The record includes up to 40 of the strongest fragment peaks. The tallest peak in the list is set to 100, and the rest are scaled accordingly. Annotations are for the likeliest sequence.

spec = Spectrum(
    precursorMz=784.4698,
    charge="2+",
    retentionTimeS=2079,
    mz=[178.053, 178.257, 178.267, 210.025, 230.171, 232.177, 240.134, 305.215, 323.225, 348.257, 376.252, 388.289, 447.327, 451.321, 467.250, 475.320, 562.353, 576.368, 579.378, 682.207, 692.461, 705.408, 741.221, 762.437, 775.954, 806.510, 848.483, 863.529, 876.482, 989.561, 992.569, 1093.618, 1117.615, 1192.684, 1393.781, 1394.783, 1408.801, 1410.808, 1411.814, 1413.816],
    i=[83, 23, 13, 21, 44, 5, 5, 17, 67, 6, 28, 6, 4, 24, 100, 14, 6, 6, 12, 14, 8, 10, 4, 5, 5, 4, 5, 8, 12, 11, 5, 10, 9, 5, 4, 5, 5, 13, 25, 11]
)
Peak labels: intact tag 305.215; a1 348.257; b1 376.252; a2 447.327; y1 451.321; b2 475.320; y2-NH3 562.353; b3 576.368; y2 579.378; y3 692.461; b4 705.408; b5 762.437; precursor-NH3++ 775.954; y4 806.510; a6 848.483; y5 863.529; b6 876.482; b7 989.561; y6 992.569; y7 1093.618; b8 1117.615; y8 1192.684
Candidate: (+304.21)-AVTEGNLQK(+304.21) [secure, 99%]
Formula: C56[13C]14H120N14[15N]4O21 | Calculated monoisotopic mass: 1566.9227 Da | Cleavages seen: 8 of 8 | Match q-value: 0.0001 | From protein: Immunity-related GTPase family M protein 3 (Igtp, Q9DCE9) | Observed mass: 1566.925 Da | Residues the ladder does not order: none

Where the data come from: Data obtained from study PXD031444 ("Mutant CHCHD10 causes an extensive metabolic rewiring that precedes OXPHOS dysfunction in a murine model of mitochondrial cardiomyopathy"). The analysed material came from Mus musculus. Sample conditions: material: heart. Proteins were digested with trypsin. The spectra come from Orbitrap Fusion Lumos, and fragmentation was by HCD.